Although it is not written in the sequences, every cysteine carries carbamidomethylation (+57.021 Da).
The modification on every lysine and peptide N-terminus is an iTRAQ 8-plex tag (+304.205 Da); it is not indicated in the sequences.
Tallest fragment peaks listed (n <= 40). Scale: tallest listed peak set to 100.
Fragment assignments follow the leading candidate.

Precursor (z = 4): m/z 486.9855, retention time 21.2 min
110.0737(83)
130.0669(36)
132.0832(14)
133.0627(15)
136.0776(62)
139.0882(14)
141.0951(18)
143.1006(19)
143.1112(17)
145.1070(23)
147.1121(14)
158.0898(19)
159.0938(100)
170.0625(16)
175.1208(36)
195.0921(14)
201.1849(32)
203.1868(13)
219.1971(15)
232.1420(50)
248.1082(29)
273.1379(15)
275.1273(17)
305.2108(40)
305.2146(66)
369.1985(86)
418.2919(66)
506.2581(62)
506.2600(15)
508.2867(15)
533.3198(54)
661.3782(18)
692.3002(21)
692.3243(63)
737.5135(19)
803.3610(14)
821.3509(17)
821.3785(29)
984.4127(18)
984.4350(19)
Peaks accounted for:
H immonium	110.0737
Y immonium	136.0776
y1-NH3	158.0898
W immonium	159.0938
y1	175.1208
y2	232.1420
int. HH	275.1273
intact tag	305.2146
y3	369.1985
b1	418.2919
y4	506.2581
b2	533.3198
b3	661.3782
y6	692.3243
y7-H2O	803.3610
y7	821.3785
y8	984.4350
Putative peptide: IDQNWYEGEHHGR (99%)
Precursor mass error: -2.7 ppm
Backbone bonds with an ion: 10 of 12
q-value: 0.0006
Neutral mass: 1943.913 Da

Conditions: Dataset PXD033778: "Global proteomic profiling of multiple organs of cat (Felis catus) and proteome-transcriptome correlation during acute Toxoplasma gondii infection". The sample comes from Felis catus. Cleavage enzyme: trypsin. The instrument was TripleTOF 5600.